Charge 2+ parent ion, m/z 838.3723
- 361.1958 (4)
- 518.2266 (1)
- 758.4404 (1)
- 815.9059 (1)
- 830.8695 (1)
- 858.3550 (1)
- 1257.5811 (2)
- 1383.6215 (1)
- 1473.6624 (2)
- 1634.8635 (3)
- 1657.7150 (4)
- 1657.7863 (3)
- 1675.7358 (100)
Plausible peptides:
1) AMSEVTSLHEDDWR | 90%
Formula: C70H106N20O26S
Precursor error: -0.4 ppm
Backbone bonds with an ion: 4 of 13
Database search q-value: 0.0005
Species: Homo sapiens
Assigned peaks: [(1675.7358, "p"), (361.1958, "y2"), (1473.6624, "y12"), (1257.5811, "y10"), (518.2266, "b5")]

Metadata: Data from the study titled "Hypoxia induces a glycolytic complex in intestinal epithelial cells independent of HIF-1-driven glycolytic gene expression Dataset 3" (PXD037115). Organism(s): Homo sapiens. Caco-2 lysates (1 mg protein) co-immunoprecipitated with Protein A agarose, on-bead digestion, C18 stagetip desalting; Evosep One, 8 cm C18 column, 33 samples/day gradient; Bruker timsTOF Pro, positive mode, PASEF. Peptides were produced with trypsin as the protease. Where isotope peaks gave a fragment's charge, it was converted to its singly charged m/z.